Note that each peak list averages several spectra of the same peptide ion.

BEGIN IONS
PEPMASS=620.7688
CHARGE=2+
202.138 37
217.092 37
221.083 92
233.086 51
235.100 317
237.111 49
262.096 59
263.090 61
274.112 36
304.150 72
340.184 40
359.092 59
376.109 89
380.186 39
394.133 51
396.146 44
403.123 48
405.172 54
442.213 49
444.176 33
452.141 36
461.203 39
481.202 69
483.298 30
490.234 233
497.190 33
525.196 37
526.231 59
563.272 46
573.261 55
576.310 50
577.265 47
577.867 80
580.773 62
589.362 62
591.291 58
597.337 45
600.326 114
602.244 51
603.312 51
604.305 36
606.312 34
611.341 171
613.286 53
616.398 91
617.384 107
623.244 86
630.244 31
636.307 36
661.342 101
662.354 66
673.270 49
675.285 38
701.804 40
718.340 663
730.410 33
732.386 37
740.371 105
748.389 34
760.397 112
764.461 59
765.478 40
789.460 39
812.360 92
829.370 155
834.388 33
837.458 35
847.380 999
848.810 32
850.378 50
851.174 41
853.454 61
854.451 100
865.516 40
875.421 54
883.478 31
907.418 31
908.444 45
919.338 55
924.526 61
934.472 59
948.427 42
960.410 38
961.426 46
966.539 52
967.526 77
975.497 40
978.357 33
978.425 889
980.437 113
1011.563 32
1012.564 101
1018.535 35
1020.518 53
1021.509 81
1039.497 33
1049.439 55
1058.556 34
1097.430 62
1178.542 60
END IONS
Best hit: DFMEDLWER
Confidence in the match: high
PTMs: none; Elemental formula: C55H77N13O18S; Monoisotopic mass: 1239.5230 Da; Matched intensity: 44%; Residues whose order the peaks leave open: D1-F2, E8-R9
Assignments:
ion	m/z
y6	847.380
y7	978.425
y5	718.340
a2	235.100
y3	490.234
y6-18	829.370
internal MED	376.109
y2	304.150
y7-17^2+	481.202
b2	263.090
b7-18	919.338
b3	394.133
y4	603.312
y7-18	960.410
y4 13C	604.305

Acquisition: Source organism: Zea mays. Frag. method: CID.